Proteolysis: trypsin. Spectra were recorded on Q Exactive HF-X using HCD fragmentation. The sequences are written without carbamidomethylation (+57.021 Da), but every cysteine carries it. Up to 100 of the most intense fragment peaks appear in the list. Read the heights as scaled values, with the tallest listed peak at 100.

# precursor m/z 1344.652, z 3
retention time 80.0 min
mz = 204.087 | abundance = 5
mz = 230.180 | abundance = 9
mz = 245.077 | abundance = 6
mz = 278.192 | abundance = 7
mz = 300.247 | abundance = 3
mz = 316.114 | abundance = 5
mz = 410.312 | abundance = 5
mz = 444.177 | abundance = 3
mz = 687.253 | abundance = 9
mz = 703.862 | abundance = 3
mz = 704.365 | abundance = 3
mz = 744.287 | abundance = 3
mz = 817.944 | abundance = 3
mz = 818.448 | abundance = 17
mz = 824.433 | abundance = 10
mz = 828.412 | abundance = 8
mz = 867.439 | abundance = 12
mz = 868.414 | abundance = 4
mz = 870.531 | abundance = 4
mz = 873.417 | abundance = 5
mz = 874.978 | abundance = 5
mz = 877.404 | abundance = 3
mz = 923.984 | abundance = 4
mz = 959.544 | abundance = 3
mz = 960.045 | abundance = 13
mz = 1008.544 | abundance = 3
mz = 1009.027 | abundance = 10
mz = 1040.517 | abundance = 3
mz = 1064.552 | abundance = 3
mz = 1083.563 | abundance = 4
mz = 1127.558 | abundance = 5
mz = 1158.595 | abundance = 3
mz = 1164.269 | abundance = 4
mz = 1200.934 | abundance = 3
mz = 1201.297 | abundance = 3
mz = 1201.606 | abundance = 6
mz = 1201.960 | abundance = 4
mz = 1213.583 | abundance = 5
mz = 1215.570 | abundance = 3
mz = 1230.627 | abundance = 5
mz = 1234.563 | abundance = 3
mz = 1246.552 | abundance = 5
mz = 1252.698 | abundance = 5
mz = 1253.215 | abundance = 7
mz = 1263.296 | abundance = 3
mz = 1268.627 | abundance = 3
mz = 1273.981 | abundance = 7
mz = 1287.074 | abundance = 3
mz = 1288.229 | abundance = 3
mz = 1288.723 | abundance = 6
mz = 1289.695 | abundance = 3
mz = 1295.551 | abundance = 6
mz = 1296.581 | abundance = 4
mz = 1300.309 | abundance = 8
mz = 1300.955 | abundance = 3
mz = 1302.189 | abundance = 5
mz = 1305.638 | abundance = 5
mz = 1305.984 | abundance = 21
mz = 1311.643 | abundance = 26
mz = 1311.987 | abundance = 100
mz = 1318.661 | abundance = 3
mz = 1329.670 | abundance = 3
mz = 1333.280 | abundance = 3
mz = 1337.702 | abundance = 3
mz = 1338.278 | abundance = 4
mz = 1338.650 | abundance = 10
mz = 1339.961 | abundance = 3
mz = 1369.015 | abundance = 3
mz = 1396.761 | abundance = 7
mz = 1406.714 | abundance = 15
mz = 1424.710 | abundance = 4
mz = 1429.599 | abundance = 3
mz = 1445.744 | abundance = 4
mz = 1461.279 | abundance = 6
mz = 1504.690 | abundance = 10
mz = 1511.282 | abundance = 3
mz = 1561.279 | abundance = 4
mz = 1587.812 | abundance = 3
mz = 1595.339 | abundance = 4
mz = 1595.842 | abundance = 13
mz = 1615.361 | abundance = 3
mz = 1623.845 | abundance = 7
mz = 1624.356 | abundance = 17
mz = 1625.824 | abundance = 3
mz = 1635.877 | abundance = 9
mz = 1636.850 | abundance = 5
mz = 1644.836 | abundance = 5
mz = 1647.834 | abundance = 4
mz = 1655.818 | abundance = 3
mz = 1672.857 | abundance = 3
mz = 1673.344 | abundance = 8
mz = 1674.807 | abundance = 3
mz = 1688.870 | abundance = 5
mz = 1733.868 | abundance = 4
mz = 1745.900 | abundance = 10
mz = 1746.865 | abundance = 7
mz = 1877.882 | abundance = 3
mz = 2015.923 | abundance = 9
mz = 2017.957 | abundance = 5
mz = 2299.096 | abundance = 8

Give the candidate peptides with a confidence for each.
DEAQNEGPATESEAPLK(+4)EDGLLPK(+4)PLS(ph)SGGEEEEK(+4)PR(+6), 0.95

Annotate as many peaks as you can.
* 230.180 = internal PK(+4)
* 245.077 = b2
* 278.192 = y2
* 316.114 = b3
* 410.312 = y3
* 444.177 = b4
* 687.253 = b6
* 703.862 = y13-H3PO4++
* 704.365 = y13-H3PO4++ isotope
* 744.287 = b7
* 818.448 = y15-H3PO4++
* 867.439 = y15++
* 874.978 = y16-H3PO4++
* 877.404 = b17-H2O++
* 923.984 = y16++
* 960.045 = y18-H3PO4++
* 1009.027 = y18++
* 1040.517 = y9
* 1127.558 = y10
* 1253.215 = y23-H3PO4++
* 1263.296 = y35+++
* 1288.723 = y24-H3PO4++
* 1302.189 = y23++
* 1311.987 = p-H3PO4+++
* 1337.702 = y24++
* 1338.650 = p-H2O+++
* 1396.761 = y26-H3PO4++
* 1406.714 = y13-H3PO4
* 1429.599 = b14
* 1445.744 = y26++
* 1461.279 = y27-H3PO4++
* 1504.690 = y13
* 1587.812 = y29-NH3++
* 1595.842 = y30-H3PO4++
* 1624.356 = y31-H3PO4++
* 1635.877 = y15-H3PO4
* 1644.836 = y30++
* 1673.344 = y31++
* 1688.870 = y32-H3PO4++
* 1733.868 = y15
* 1745.900 = y33-H3PO4++
* 1877.882 = b35++
* 2015.923 = b19
* 2299.096 = b22